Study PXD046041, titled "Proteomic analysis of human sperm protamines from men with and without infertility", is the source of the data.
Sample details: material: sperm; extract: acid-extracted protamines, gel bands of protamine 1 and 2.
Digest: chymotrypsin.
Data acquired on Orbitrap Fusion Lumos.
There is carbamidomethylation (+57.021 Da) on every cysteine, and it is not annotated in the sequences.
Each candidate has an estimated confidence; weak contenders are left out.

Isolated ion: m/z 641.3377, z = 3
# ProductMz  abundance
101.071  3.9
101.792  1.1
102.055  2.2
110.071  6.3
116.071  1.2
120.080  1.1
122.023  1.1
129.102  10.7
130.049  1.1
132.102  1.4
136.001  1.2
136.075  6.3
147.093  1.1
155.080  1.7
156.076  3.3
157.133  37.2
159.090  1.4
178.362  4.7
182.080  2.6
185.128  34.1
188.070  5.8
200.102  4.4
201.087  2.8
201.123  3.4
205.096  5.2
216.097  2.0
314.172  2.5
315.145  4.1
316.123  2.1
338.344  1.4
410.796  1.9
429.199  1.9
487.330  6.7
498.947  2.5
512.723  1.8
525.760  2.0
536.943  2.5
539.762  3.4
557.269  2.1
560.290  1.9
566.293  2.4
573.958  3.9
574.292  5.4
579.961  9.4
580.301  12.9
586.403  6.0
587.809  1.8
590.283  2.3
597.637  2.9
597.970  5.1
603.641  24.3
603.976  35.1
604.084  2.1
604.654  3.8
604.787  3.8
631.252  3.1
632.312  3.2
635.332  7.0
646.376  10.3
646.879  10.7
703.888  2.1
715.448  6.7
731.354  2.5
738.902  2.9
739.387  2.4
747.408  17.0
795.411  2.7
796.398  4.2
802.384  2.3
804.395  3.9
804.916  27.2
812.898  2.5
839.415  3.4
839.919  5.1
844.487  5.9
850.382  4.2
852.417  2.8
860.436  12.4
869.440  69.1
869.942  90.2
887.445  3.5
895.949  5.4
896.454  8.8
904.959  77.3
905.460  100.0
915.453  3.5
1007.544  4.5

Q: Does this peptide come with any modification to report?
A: No, none.

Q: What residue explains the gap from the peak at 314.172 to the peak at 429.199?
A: The residue mass of aspartate (D) is 115.027, which matches the gap of 115.027.

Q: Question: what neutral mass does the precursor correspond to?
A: Take the m/z, subtract 1.00728, multiply what remains by 3, and you get 1920.991 Da.

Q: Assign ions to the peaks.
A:
132.10,y1 +L
487.33,y4 +ARK
586.40,y5 +V
715.45,y6 +E
844.49,y7 +E
1007.54,y8 +Y
646.38,y10++ +RK
703.89,y11++ +D
747.41,y12++ +S
804.92,y13++ +D
869.44,y14++ +E
579.96,y14+++
904.96,y15++ +A
603.64,y15+++
185.13,b2 +IA
314.17,b3 +E
429.20,b4 +D
631.25,b6 +SD
915.45,b8 +RK
539.76,b9++ +Y
895.95,b15++
738.90,y12-NH3++
796.40,y13-NH3++
860.44,y14-H2O++
896.45,y15-NH3++
887.45,b15-NH3++
157.13,a2
635.33,precursor-H2O+++
201.09,int(AE)
102.06,imm. E
136.08,imm. Y
603.98,y15+++ isotope
646.88,y10++ isotope
869.94,y14++ isotope
905.46,y15++ isotope

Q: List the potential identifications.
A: IAEDSDRKYEEVARKL [99%]